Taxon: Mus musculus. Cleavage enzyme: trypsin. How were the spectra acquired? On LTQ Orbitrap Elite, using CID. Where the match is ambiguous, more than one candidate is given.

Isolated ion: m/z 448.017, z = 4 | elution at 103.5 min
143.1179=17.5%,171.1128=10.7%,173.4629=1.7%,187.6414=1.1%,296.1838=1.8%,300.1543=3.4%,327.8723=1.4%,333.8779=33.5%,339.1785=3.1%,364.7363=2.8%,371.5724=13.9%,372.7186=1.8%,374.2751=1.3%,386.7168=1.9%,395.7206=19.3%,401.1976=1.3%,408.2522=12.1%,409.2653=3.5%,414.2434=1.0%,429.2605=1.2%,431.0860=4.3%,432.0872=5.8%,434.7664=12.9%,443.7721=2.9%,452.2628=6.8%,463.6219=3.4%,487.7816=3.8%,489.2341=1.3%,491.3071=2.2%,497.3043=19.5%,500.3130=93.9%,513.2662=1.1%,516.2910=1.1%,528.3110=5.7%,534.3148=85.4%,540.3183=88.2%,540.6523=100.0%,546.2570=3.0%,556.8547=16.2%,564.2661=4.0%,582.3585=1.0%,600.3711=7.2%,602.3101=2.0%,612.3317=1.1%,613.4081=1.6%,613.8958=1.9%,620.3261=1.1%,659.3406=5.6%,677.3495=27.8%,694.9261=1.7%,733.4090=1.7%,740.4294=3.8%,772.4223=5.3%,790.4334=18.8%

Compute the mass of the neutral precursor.
1788.039 Da; that is (m/z − 1.00728) times 4.

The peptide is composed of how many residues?
16 residues in total.

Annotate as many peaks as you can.
a2 = 143.12, b2 = 171.11, y3^2 = 187.64, y8^3 = 296.18, b3 = 300.15, y9^3 = 333.88, y6^2 = 364.74, y10^3 = 371.57, y3 = 374.28, y7^2 = 408.25, y11^3 = 409.27, y8-H2O^2 = 434.77, y8^2 = 443.77, y12^3 = 463.62, y9-H2O^2 = 491.31, y13^3 = 497.30, y9^2 = 500.31, y14^3 = 540.32, y14^3 isotope = 540.65, b5-H2O = 546.26, y10^2 = 556.85, b5 = 564.27, y5-H2O = 582.36, y5 = 600.37, b6-H2O = 659.34, b6 = 677.35, y12^2 = 694.93, b7-H2O = 772.42, b7 = 790.43

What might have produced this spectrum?
GIETYLIIASKPEVKK
ID confidence: 99%

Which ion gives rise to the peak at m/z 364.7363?
The signal at m/z 364.7363 is annotated y6^2: the last 6 residues (KPEVKK), charge 2+.

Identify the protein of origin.
Adenylate cyclase type 3 (Adcy3, Q8VHH7), residues 486 to 501.

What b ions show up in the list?
b2, b3, b5, b6 and b7.

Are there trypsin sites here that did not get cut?
Total missed: 1 (after K15).